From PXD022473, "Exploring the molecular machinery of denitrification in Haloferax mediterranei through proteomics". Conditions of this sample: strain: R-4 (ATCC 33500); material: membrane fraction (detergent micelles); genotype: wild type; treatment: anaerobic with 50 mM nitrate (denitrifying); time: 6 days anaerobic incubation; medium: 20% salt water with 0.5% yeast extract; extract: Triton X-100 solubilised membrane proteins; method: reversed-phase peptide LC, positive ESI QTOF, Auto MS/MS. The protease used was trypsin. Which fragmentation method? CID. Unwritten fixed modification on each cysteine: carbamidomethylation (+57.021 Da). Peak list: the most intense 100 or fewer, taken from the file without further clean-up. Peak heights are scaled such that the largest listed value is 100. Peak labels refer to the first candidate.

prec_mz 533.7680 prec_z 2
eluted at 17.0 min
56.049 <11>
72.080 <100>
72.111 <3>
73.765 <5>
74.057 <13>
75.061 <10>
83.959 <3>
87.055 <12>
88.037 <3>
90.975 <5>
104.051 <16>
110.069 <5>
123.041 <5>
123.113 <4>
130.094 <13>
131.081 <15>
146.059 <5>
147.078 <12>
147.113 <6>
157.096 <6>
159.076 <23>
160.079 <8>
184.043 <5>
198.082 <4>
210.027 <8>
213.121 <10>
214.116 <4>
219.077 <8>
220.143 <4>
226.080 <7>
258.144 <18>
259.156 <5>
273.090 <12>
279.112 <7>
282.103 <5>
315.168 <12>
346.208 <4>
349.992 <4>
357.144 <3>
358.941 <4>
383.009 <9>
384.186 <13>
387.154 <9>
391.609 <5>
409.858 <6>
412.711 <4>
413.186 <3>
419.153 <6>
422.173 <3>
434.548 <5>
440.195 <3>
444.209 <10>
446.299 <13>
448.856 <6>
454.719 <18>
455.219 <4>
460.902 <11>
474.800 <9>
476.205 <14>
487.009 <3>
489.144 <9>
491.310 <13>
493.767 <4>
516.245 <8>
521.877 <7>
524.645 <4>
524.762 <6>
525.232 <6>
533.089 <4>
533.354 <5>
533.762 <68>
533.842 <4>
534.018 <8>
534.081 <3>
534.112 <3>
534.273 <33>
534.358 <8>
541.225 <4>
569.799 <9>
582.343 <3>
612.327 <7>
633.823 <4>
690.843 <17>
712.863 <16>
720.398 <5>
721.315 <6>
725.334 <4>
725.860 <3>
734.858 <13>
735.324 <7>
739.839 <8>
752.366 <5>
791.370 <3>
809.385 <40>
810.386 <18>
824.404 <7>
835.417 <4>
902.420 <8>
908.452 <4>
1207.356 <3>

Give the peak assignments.
72.080 [immonium V] | 87.055 [immonium N] | 131.081 [a2] | 147.113 [y1] | 159.076 [b2] | 258.144 [b3] | 315.168 [b4] | 346.208 [y4] | 444.209 [b5] | 454.719 [y9^2+] | 455.219 [y9^2+ isotope] | 524.762 [precursor-18^2+] | 533.762 [precursor^2+] | 541.225 [b6-17] | 721.315 [b7] | 735.324 [y7-17] | 752.366 [y7] | 791.370 [y8-18] | 809.385 [y8] | 810.386 [y8 isotope] | 908.452 [y9]

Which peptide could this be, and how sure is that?
TGVGENYGAAK (0.90)

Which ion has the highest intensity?
m/z 72.080 represents immonium V, namely the immonium ion of valine.

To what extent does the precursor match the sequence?
Calculated m/z 533.7618 implies an error of +11.6 ppm.